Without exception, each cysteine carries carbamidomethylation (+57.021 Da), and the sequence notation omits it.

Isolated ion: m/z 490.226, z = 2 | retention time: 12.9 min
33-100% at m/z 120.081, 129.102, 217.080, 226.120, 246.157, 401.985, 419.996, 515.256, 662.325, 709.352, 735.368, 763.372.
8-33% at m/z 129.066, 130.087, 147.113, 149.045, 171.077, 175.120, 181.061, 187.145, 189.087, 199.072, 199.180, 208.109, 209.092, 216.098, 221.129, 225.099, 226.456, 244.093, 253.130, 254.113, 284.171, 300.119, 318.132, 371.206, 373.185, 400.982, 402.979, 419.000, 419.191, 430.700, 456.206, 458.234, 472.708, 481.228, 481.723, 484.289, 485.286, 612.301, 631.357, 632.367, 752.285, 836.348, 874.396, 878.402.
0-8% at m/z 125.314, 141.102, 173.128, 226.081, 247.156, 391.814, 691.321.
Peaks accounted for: 120.08 = F immonium; 175.12 = y1; 189.09 = a2; 199.07 = b2-H2O; 217.08 = b2; 246.16 = y2; 300.12 = b3-H2O; 318.13 = b3; 373.19 = y7-H2O++; 430.70 = y8-H2O++; 458.23 = y4; 481.23 = prec-H2O++; 481.72 = prec-NH3++; 515.26 = y5; 662.33 = y6; 763.37 = y7; 878.40 = y8
ID: TDTFGPDAR
Assignment confidence: confident, 99%
Elemental formula: C41H62N12O16 | Share of listed intensity explained: 40% | Bond coverage: 7 of 8

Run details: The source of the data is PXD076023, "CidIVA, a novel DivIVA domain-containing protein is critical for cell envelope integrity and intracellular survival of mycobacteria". Experimental condition: organism: Mycobacterium smegmatis; material: cell lysate immunoprecipitate; treatment: anti-FLAG pull-down; time: 12 h growth. For digestion, trypsin was used. The mass spectrometer used was orbitrap, with HCD as the fragmentation method.